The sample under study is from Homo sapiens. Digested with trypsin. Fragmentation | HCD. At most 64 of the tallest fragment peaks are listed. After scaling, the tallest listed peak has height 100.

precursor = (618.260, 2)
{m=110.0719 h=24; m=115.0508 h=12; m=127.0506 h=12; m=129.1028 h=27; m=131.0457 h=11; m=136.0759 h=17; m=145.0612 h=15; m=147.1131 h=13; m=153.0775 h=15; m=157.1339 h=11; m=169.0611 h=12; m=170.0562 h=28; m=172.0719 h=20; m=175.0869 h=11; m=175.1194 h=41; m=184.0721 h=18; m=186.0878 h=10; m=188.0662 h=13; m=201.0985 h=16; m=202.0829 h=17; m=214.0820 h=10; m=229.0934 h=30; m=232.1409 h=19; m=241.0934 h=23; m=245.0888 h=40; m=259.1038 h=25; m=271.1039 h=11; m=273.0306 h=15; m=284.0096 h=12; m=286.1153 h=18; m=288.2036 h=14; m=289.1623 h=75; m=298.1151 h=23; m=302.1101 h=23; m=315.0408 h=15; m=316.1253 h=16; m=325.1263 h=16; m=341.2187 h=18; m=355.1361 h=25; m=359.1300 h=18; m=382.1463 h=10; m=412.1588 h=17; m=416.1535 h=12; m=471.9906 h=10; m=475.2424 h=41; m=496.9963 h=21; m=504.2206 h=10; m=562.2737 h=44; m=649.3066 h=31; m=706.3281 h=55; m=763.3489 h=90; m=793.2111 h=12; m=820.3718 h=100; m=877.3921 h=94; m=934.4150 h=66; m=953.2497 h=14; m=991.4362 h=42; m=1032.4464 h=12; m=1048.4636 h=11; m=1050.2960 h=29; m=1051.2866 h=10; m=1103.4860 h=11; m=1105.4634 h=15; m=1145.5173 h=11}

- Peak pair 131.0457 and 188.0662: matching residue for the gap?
  Measured gap 57.0205 versus residue mass 57.0215: a match to glycine (G).

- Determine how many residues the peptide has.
  It contains 15 residues.

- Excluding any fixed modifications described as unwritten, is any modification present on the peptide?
  Yes, this peptide has carbamylation on the N-terminus.

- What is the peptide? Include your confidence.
  [+43.0058]-SGGGGGGGGSSWGGR
Probability: 0.99

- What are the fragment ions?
  115.0508 -> internal GG | 127.0506 -> internal GS-H2O | 131.0457 -> b1 | 145.0612 -> internal GS | 170.0562 -> b2-H2O | 172.0719 -> internal GGG | 175.1194 -> y1 | 184.0721 -> internal GGS-H2O | 188.0662 -> b2 | 202.0829 -> internal GGS | 229.0934 -> internal GGGG | 232.1409 -> y2 | 245.0888 -> b3 | 259.1038 -> internal GGGS | 289.1623 -> y3 | 302.1101 -> b4 | 359.1300 -> b5 | 416.1535 -> b6 | 475.2424 -> y4 | 562.2737 -> y5 | 649.3066 -> y6 | 706.3281 -> y7 | 763.3489 -> y8 | 820.3718 -> y9 | 877.3921 -> y10 | 934.4150 -> y11 | 991.4362 -> y12 | 1048.4636 -> y13

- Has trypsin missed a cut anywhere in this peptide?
  No missed sites.

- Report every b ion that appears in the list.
  b1, b2, b3, b4, b5 and b6.

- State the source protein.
  Heterogeneous nuclear ribonucleoprotein A0 (HNRNPA0, Q13151), residues 270 to 284.

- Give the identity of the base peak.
  It is y9 at m/z 820.3718: the last 9 residues (GGGSSWGGR), charge 1+.